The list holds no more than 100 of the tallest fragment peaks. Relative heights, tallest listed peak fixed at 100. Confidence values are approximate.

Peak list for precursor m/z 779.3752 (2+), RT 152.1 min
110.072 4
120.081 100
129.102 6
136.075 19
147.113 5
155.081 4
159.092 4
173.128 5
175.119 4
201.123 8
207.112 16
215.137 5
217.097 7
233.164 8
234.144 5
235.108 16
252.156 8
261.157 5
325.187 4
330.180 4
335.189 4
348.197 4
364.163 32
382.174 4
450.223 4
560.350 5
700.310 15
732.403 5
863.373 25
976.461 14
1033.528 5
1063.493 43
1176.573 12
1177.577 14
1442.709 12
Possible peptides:
1. FSFLSLYSYDTSK | 0.99
Modifications: none
Elemental formula: C74H104N14O23
Calculated monoisotopic mass: 1556.7399 Da
Precursor error: -2.6 ppm
Cleavages seen: 10 of 12
From protein: Fatty acyl-CoA synthetase and RNA processing-associated kinase 1 (FRK1, Q03002)
Location: 740-752
Taxon: Saccharomyces cerevisiae
Precursor neutral mass: 1556.736 Da
Order taken from the database: F1-S2, S8-Y9
Annotation:
147.113 → y_1
234.144 → y_2
335.189 → y_3
450.223 → y_4
700.310 → y_6
863.373 → y_7
976.461 → y_8
1063.493 → y_9
1176.573 → y_10
235.108 → b_2
382.174 → b_3
129.102 → y_1-H2O
217.097 → b_2-H2O
364.163 → b_3-H2O
207.112 → a_2
173.128 → internal LS-CO
201.123 → internal LS
233.164 → internal FL-CO
261.157 → internal FL
120.081 → Imm-F
136.075 → Imm-Y
1177.577 → y_10+i

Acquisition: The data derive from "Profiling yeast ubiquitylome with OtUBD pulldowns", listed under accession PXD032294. The sample was prepared from Saccharomyces cerevisiae. Sample details: material: whole cell lysate, affinity pulldown eluate; medium: YPD; time: mid-exponential phase. Peptides were generated by digestion with trypsin. The mass spectrometer was Q Exactive.